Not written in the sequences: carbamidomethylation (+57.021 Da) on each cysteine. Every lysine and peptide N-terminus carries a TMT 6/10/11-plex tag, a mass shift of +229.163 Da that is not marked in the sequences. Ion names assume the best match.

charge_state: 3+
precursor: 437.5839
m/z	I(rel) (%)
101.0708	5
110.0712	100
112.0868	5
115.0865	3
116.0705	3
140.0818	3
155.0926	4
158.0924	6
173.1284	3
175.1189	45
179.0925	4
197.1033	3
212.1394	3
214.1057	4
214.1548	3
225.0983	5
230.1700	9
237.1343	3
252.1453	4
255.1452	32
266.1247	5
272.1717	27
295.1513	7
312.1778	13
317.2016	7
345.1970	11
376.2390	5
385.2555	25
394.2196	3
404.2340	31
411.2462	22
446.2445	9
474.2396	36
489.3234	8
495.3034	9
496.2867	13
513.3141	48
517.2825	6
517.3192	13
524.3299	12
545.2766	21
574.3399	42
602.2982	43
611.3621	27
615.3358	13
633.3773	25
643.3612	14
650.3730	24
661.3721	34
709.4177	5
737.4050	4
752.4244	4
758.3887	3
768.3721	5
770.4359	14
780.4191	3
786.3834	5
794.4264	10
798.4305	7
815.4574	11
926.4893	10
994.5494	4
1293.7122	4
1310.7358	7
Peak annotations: 175.12 y1+ +R; 272.17 y2+ +P; 385.26 y3+ +L; 513.31 y4+ +Q; 650.37 y5+ +H; 737.41 y6+ +S; 794.43 y7+ +G; 994.55 y9+ +SL; 317.20 b1+ +S; 404.23 b2+ +S; 517.32 b3+ +L; 574.34 b4+ +G; 661.37 b5+ +S; 798.43 b6+ +H; 926.49 b7+ +Q; 158.09 y1-NH3+; 255.15 y2-NH3+; 495.30 y4-H2O+; 496.29 y4-NH3+; 643.36 b5-H2O+; 780.42 b6-H2O+; 376.24 a2+; 489.32 a3+; 633.38 a5+; 770.44 a6+; 1310.74 prec+; 197.10 int. SH-CO; 225.10 int. SH; 266.12 int. HQ; 101.07 Imm-Q; 110.07 Imm-H; 112.09 Imm-R-NH3; 230.17 tag ion
Sequence: SSLGSHQLPR (confidence 0.99)
PTMs: only the fixed ones
Formula: C53[13C]4H96N17[15N]O17
Theoretical neutral mass: 1309.7305 Da
Precursor error: -0.5 ppm
Bond coverage: 9 of 9
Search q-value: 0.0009
Species: Homo sapiens
Order taken from the database: none

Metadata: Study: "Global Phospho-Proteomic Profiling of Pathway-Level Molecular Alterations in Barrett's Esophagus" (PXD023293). The analysed material came from Homo sapiens. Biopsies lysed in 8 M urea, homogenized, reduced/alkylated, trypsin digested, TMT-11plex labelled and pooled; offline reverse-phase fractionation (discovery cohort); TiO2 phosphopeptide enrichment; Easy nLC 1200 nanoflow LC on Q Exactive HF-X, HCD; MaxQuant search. Proteins were digested with trypsin. Instrument of acquisition: Q Exactive HF-X. The software merged each recognised isotope cluster into one peak at charge 1.